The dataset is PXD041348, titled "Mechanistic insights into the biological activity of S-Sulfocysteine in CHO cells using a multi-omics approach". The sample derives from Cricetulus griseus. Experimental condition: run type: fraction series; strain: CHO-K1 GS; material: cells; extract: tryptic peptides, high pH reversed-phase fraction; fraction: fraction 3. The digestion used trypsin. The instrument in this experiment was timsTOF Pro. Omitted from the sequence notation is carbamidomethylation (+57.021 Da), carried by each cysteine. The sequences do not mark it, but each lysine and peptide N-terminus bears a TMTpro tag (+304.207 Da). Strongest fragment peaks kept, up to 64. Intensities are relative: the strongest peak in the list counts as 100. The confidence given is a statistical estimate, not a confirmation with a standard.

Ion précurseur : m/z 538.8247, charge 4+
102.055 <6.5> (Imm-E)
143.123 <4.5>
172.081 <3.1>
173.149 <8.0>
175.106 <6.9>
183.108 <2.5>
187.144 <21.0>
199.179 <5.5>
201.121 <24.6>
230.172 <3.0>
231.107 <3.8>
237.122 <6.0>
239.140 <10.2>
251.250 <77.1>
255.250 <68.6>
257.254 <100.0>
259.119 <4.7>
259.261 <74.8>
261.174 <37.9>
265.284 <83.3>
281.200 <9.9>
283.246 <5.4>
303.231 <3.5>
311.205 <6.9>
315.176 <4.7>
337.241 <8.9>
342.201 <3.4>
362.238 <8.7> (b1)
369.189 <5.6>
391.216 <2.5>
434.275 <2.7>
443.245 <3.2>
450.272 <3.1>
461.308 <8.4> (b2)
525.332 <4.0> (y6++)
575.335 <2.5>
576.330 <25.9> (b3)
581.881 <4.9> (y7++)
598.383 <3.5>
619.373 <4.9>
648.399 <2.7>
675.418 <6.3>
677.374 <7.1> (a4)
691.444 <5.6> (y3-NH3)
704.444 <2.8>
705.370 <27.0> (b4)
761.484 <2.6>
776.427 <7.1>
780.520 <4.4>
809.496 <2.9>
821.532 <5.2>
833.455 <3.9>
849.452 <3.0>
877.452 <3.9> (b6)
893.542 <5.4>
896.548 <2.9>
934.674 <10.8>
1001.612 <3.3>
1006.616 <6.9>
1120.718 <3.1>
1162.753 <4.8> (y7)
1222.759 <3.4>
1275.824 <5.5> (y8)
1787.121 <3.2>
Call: GVDEATIIDILTKR [fairly confident, 90%]
Modified residues: only the fixed ones
Share of listed intensity explained: 14%
Bonds covered: 7 of 13
Observed mass: 2151.270 Da
Residues the ladder does not order: A5-T6, D9-R14